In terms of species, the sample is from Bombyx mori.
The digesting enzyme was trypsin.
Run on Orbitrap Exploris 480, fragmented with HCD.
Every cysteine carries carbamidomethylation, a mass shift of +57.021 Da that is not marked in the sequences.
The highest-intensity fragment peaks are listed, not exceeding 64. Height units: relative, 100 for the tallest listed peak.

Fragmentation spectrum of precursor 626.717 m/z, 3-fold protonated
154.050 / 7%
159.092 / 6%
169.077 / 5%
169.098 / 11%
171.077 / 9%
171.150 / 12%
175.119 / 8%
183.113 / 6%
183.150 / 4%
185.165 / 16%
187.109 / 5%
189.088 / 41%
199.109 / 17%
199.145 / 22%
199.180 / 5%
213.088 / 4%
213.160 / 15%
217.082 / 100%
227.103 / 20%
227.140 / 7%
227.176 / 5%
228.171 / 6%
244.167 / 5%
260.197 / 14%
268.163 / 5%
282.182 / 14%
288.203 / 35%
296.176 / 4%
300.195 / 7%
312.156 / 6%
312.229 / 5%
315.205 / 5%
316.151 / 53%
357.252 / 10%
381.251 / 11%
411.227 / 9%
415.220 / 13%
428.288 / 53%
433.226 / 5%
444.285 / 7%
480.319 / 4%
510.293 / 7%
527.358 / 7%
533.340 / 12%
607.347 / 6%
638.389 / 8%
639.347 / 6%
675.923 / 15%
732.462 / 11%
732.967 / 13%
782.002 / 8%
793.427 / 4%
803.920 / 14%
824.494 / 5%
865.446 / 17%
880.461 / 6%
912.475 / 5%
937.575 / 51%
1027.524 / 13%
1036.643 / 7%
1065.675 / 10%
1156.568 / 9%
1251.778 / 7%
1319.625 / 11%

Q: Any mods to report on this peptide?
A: Nope.

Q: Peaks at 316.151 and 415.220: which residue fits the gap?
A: Peak-to-peak difference 99.069; matches valine (V), residue mass 99.068.

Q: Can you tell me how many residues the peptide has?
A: Residues: 18.

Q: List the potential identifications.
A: SEVVIVSVKPDVVVPALK (99%)

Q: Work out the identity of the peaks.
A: PA internal 169.098 | VV-CO internal 171.150 | VI-CO internal 185.165 | VS internal 187.109 | a2 189.088 | VV internal 199.145 | PD internal 213.088 | VI internal 213.160 | b2 217.082 | VK internal 228.171 | y2 260.197 | PAL internal 282.182 | IVS internal 300.195 | PDV internal 312.156 | VVI internal 312.229 | SVK internal 315.205 | b3 316.151 | VPAL internal 381.251 | PDVV internal 411.227 | b4 415.220 | y4 428.288 | b5-H2O 510.293 | y5 527.358 | y10(2+) 533.340 | PDVVVP internal 607.347 | y13(2+) 675.923 | y14(2+) 732.462 | y14(2+) M+1 732.967 | y15(2+) 782.002 | y9 937.575 | y10 1065.675 | y12 1251.778

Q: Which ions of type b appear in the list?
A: b2, b3 and b4.